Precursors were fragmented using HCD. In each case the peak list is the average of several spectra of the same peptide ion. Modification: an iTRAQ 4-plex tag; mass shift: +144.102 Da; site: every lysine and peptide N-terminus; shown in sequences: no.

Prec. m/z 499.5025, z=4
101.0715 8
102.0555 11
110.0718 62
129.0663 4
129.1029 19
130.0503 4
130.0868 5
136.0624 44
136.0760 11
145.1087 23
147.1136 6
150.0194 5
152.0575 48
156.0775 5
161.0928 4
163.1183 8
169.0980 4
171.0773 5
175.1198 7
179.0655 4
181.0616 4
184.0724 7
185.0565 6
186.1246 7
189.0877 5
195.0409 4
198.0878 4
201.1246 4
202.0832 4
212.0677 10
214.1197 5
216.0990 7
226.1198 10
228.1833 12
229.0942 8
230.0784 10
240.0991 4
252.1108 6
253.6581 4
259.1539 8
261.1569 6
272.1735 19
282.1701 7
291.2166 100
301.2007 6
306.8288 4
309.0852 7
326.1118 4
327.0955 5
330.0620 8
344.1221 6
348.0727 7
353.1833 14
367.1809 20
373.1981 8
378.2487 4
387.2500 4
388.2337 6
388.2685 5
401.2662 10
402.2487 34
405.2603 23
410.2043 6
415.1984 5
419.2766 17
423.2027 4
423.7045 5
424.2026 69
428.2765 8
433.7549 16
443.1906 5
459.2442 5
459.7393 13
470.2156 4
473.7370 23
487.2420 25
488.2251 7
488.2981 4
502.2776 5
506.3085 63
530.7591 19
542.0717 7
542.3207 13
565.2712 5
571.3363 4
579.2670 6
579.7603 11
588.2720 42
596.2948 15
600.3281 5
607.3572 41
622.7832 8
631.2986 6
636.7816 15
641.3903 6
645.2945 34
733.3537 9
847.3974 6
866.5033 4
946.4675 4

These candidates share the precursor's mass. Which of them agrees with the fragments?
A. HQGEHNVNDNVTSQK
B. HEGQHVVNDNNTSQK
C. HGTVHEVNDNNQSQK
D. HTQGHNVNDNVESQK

Answer: A (HQGEHNVNDNVTSQK). Matched ions (b and y): 16 for A, 9 for B, 6 for C and 10 for D.

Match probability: 0.99
Marked peaks: 101.07 [imm. Q], 102.06 [imm. E], 110.07 [imm. H], 145.11 [intact tag], 161.09 [internal TS-CO], 171.08 [internal TS-H2O], 186.12 [internal NV-CO], 189.09 [internal TS], 198.09 [internal SQ-H2O], 201.12 [internal VT], 202.08 [internal ND-CO], 214.12 [internal NV], 216.10 [internal SQ], 230.08 [internal ND], 252.11 [internal HN], 253.66 [y3²⁺], 282.17 [b1], 291.22 [y1], 344.12 [internal NDN], 367.18 [b5²⁺], 401.27 [y2-H2O], 402.25 [y2-NH3], 415.20 [b6-H2O²⁺], 419.28 [y2], 424.20 [b6²⁺], 443.19 [internal NVND], 459.24 [y7-H2O²⁺], 459.74 [y7-NH3²⁺], 473.74 [b7²⁺], 488.30 [y3-H2O], 506.31 [y3], 530.76 [b8²⁺], 579.27 [b4-NH3], 579.76 [b9-NH3²⁺], 588.27 [b9²⁺], 596.29 [b4], 607.36 [y4], 636.78 [b10-NH3²⁺], 645.29 [b10²⁺], 733.35 [b5], 847.40 [b6], 946.47 [b7]